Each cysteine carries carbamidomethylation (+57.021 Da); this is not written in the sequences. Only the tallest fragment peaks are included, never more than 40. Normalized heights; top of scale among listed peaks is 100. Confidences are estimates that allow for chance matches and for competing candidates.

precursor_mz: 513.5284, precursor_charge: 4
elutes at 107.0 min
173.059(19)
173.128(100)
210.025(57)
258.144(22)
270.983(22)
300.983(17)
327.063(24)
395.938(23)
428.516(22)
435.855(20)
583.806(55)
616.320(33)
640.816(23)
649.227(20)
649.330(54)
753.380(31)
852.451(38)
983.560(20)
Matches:
1. TVGVIGAGVMGSGIVHHFANK - 0.90
Modified residues: none
Chemical formula: C91H147N27O25S
Calculated monoisotopic mass: 2050.0782 Da
Precursor error: +3.1 ppm
Intensity explained: 59%
Bonds covered: 6 of 20
Order taken from the database: T1-G3, V4-V9, G11-I14, H17-K21
Annotated peaks:
173.128	a_2
258.144	b_3
583.806	y_11++
616.320	y_5
640.816	y_12-NH3++
649.330	y_12++
753.380	y_6
852.451	y_7

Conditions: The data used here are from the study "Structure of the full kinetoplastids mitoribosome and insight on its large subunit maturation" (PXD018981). The study's record names Leishmania tarentolae and Trypanosoma cruzi cruzi. Cleaved with trypsin. Instrument for these spectra: Q Exactive.